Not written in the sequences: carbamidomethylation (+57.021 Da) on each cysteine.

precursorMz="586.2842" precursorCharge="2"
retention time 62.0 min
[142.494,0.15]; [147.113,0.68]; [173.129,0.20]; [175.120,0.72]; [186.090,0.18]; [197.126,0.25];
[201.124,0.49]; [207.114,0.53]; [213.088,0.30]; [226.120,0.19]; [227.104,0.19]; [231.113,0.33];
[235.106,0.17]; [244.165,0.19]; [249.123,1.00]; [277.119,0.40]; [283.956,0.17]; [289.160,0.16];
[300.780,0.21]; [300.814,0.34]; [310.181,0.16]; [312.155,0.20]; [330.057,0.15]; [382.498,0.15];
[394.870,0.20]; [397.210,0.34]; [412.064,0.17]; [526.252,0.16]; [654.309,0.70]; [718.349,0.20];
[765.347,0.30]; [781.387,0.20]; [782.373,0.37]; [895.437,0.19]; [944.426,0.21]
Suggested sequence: EFIQGAESYK
Assignment confidence: high
Competing matches: nothing close
PTMs: none
Theoretical neutral mass: 1170.5557 Da
Precursor error: -1.6 ppm
Backbone bonds with an ion: 7 of 9
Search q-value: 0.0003
Source protein: GRIP and coiled-coil domain-containing protein 2 (Gcc2, D3ZZL9)
Species: Rattus norvegicus
Neutral mass: 1170.554 Da
Fragment ions:
- y1, 147.11
- a2, 249.12
- b2, 277.12
- y2, 310.18
- y3, 397.21
- y4, 526.25
- y6, 654.31
- y7-NH3, 765.35
- y7, 782.37

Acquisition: The sample was taken from Rattus norvegicus. Liver homogenized in sodium deoxycholate buffer, reduced/alkylated (TCEP, chloroacetamide), trypsin digested, SDB-RPS StageTip cleanup; nanoLC C18 120 min gradient, Q Exactive HF-X DDA top20 HCD positive mode; MaxQuant LFQ. Recorded for this sample: strain: Sprague-Dawley; material: liver; treatment: none (standard diet alone); dose: 0 mg/kg body weight; medium: standard diet; time: 12 weeks. The proteins had been digested by trypsin. Fragmented by HCD.